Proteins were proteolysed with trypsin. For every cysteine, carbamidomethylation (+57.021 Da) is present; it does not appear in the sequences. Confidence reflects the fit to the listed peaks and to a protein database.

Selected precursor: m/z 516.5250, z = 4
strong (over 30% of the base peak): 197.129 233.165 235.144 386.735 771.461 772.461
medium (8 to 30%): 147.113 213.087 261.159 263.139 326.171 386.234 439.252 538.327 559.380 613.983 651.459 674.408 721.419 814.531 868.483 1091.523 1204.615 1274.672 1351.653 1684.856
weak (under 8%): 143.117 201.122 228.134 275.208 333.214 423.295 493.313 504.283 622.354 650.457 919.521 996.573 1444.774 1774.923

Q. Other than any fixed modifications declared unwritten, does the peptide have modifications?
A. Nope.

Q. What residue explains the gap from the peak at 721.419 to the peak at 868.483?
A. Gap 147.064: phenylalanine (F), residue mass 147.068.

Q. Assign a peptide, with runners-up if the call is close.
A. {"VYVQEGIYDKFVEAFKK": 0.99}

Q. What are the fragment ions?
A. a2 = 235.144, y14-NH3 = 1684.856, b2 = 263.139, y10 = 1274.672, y1 = 147.113, y7 = 868.483, y6 = 721.419, y12 = 1444.774, y8 = 996.573, y4 = 493.313, y5 = 622.354, KFVE internal = 504.283, y2 = 275.208

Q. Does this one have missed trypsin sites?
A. Uncut after K10 and K16; total 2.

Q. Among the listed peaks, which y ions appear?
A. y1, y2, y4, y5, y6, y7, y8, y10 and y12.

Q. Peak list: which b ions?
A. b2.